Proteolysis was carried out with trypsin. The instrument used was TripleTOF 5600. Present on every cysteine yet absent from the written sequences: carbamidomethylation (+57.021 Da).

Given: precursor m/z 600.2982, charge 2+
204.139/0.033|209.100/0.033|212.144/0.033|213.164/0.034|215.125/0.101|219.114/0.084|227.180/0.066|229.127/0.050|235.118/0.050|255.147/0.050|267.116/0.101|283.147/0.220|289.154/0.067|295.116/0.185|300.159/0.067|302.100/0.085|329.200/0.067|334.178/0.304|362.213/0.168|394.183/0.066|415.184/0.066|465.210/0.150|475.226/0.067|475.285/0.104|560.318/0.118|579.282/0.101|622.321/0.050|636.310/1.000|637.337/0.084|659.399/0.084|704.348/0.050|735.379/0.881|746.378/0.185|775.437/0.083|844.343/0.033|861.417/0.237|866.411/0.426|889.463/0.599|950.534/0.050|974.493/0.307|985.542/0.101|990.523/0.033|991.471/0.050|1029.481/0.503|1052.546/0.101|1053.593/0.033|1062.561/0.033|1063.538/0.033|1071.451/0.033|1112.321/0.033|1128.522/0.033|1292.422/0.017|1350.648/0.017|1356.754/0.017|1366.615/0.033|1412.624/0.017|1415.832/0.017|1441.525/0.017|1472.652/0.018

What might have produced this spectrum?
1) AVYMVGSYGPR 99%

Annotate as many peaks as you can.
579.282: y5
636.310: y6 +G
735.379: y7 +V
866.411: y8 +M
1029.481: y9 +Y
334.178: b3 +AVY
465.210: b4 +M
255.147: y2-NH3
475.226: y4-NH3

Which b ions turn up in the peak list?
b3 and b4.

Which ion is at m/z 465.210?
The signal at m/z 465.210 corresponds to b4, namely the first 4 residues (AVYM), charge 1+.